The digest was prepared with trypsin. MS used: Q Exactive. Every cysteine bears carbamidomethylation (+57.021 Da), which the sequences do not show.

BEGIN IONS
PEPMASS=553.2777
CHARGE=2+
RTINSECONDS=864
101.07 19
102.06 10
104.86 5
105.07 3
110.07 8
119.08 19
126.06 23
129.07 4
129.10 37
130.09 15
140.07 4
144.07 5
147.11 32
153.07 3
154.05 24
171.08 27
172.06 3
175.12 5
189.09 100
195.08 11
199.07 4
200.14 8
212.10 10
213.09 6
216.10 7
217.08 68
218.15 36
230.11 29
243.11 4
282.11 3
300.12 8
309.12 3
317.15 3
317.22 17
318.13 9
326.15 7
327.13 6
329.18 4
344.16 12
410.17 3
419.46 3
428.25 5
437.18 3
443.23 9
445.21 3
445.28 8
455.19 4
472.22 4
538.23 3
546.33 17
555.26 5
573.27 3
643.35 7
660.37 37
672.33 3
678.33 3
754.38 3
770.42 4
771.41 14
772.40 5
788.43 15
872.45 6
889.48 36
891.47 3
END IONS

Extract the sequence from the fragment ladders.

Precursor at m/z 553.2777 and 2+, hence neutral mass 1104.541 Da.

y-ion ladder, read starting at the C-terminus, from H2O plus a proton (19.018):
y1 147.11: +128.09 = K
y2 218.15: +71.04 = A
y3 317.22: +99.07 = V
y4 445.28: +128.06 = Q
y5 546.33: +101.05 = T
y6 660.37: +114.04 = N
y7 788.43: +128.06 = Q
y8 889.48: +101.05 = T
Intact peptide (MH+) less the final y ion: 216.07 = possibly D + T, or E + S

With a proton (1.007) as the starting point, the b ladder from the N-terminus reads:
b2 217.08: +216.07 = possibly D + T, or E + S
b3 318.13: +101.05 = T

What the steps support is [gap 216.07]TQNTQVAK; they leave the rest open.

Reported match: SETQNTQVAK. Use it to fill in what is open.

216.07 = SE (calculated 216.075)
Total: 1104.541 Da calculated, 1104.541 Da from the precursor.

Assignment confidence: 99%
Fragment assignments: a2 (189.09); b2 (217.08); y6 (660.37); y1-H2O (129.10); y8 (889.48); y2 (218.15); y1 (147.11); TQ internal (230.11); imm Q (101.07); y3 (317.22); y5 (546.33); y7 (788.43); y1-NH3 (130.09); TQN internal (344.16); imm E (102.06); TQ-H2O internal (212.10); b3 (318.13); NTQV internal (443.23); y2-H2O (200.14); y4 (445.28); b3-H2O (300.12); TQN-H2O internal (326.15); y6-NH3 (643.35); NT internal (216.10); y8-NH3 (872.45); y4-NH3 (428.25); TQV internal (329.18); QN internal (243.11); b2-H2O (199.07); y7-H2O (770.42); QNTQ internal (472.22); TQNT internal (445.21)